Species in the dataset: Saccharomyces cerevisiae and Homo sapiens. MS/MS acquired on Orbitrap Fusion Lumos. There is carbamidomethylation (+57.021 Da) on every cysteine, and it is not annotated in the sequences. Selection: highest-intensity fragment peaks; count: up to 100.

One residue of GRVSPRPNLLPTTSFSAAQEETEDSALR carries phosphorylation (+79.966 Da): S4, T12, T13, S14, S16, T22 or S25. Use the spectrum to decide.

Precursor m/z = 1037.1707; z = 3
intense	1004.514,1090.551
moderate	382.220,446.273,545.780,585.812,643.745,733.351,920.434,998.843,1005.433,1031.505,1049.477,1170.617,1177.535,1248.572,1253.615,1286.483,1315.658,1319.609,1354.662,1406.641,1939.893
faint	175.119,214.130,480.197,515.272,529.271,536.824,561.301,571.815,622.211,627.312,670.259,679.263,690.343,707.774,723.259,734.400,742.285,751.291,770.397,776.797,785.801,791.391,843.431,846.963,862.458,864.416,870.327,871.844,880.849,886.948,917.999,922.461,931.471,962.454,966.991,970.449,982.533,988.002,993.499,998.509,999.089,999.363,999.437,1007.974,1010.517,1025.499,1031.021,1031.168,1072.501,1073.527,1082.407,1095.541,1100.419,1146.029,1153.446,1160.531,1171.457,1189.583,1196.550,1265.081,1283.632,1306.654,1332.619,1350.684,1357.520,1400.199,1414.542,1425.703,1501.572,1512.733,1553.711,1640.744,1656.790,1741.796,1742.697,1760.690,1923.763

The peptide is GRVS[+79.9663]PRPNLLPTTSFSAAQEETEDSALR, with the modification on S4. Looking at b10 at 1170.617, y24++ at 1315.658 and y18 at 1939.893, the match is with S4, not with T12. Localization to S4 is in line with b10 at 1170.617, y24++ at 1315.658 and y18 at 1939.893; localization to T13 is not. On the basis of b10 at 1170.617, y24++ at 1315.658 and y18 at 1939.893, the site that fits is S4, not S14.

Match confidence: 99%
Fragment assignments:
175.119  y1
214.130  b2
382.220  b4-H3PO4
446.273  y4
480.197  b4
529.271  b9++
536.824  b10-H3PO4++
561.301  y5
585.812  b10++
690.343  y6
733.351  b6
791.391  y7
843.431  b15-H2O++
846.963  b16-H3PO4++
886.948  b16-H2O++
917.999  b18-H3PO4++
920.434  y8
922.461  b17-H2O++
931.471  b17++
966.991  b18++
970.449  y18++
1004.514  parent-H3PO4+++
1031.021  b19++
1031.168  parent-H2O+++
1031.505  parent-NH3+++
1049.477  y9
1095.541  b20++
1170.617  b10
1177.535  y10
1248.572  y11
1283.632  b24-H3PO4++
1306.654  y24-H2O++
1315.658  y24++
1319.609  y12
1332.619  b24++
1406.641  y13
1553.711  y14
1640.744  y15
1741.796  y16
1939.893  y18